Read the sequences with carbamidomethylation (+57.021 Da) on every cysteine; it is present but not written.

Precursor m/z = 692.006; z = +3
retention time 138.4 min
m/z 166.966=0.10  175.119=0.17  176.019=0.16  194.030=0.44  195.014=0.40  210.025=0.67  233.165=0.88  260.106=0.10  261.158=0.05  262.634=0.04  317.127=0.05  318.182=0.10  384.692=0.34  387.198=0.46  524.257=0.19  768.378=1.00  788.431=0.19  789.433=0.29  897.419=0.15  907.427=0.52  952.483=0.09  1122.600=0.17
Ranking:
1) FIGMGEKTEALEPFHPDR (90%)
Mods: none; Calculated mass: 2072.9990 Da; Matched intensity: 60%; Cleavages seen: 7 of 17; Source protein: Signal recognition particle protein (ffh, Q88MV7); Measured neutral mass: 2072.996 Da
Ion assignments:
  175.119 y1
  387.198 y3
  524.257 y4
  262.634 y4++
  768.378 y6
  384.692 y6++
  897.419 y7
  907.427 y16++
  261.158 b2
  318.182 b3
  233.165 a2

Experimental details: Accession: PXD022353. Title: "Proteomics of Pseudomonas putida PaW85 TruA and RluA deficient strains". The sample was prepared from Pseudomonas putida KT2440. Experimental condition: strain: PaW85 (KT2440 isogenic); material: whole cells; genotype: truA deletion; medium: M9 glucose + casamino acids; time: mid-log phase. Proteins were cut into peptides with trypsin. Instrument: LTQ Orbitrap XL.